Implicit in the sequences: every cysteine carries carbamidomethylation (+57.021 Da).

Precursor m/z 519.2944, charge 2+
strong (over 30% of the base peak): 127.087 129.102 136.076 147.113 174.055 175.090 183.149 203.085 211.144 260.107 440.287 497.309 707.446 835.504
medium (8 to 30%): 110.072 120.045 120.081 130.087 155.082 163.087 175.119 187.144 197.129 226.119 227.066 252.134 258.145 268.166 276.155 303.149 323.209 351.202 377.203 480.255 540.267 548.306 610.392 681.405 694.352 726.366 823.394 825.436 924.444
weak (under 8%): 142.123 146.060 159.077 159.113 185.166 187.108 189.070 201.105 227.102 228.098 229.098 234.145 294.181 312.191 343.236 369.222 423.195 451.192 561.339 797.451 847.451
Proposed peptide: AMGAPIGPPVK
ID confidence: confident
Chemical formula: C47H80N12O12S; Error: +0.3 ppm; Explained intensity: 46%; Backbone bonds with an ion: 8 of 10; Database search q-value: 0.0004; Measured neutral mass: 1036.574 Da; Stretches of unproven order: A1-M2, P9-V10
Peak identities: 147.113: y1, 343.236: y3, 440.287: y4, 497.309: y5, 610.392: y6, 707.446: y7, 835.504: y9, 203.085: b2, 260.107: b3, 129.102: y1-H2O, 130.087: y1-NH3, 175.090: a2, 226.119: int(GAP), 252.134: int(GPP), 268.166: int(PIG), 294.181: int(PPV), 351.202: int(GPPV), 561.339: int(PIGPPV)

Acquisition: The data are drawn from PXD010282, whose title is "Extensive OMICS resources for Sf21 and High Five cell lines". The study covers Spodoptera frugiperda and Trichoplusia ni. Protease used: trypsin. Fragment m/z values are singly charged equivalents where a charge could be assigned, and as recorded otherwise.